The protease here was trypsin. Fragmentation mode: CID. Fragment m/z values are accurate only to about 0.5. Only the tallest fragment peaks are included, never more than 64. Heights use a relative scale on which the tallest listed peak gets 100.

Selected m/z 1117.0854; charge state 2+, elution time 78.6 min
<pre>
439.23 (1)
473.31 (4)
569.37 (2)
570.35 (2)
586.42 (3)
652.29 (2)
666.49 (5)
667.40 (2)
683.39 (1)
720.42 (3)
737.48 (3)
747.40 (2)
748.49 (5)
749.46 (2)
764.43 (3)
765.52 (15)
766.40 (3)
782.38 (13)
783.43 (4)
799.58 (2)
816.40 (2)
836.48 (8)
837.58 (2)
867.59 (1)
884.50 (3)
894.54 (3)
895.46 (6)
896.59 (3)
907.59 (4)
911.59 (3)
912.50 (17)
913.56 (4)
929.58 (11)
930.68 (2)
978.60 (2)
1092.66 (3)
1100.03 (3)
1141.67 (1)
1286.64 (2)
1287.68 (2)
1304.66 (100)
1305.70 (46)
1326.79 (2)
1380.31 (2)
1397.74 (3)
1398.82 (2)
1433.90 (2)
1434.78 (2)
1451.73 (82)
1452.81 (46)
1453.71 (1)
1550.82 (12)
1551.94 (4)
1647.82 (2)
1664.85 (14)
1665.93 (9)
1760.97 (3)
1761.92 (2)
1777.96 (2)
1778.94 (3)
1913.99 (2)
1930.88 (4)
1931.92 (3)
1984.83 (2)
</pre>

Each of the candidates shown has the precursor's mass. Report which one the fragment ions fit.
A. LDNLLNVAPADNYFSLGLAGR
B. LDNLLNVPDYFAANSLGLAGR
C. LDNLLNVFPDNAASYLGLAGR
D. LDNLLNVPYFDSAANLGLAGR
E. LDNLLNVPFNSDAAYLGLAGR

It is C, LDNLLNVFPDNAASYLGLAGR. How many b and y ions does each candidate match? 13 for A, 14 for B, 22 for C, 14 for D and 13 for E.

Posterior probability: 99%
Fragment matches: b4-17 = 439.23, y5 = 473.31, y6 = 586.42, b6-17 = 666.49, b6-17 isotope = 667.40, b6 = 683.39, y7 = 749.46, b7-18 = 764.43, b7-17 = 765.52, b7-17 isotope = 766.40, b7 = 782.38, b7 isotope = 783.43, y8 = 836.48, y8 isotope = 837.58, y9 = 907.59, b8-18 = 911.59, b8-17 = 912.50, b8-17 isotope = 913.56, b8 = 929.58, b8 isotope = 930.68, y11 = 1092.66, b10 = 1141.67, y13-18 = 1286.64, y13 = 1304.66, y13 isotope = 1305.70, b13 = 1397.74, b13 isotope = 1398.82, y14 = 1451.73, y14 isotope = 1452.81, y15 = 1550.82, y15 isotope = 1551.94, y16 = 1664.85, y16 isotope = 1665.93, b18-17 = 1913.99, b18 = 1930.88, b18 isotope = 1931.92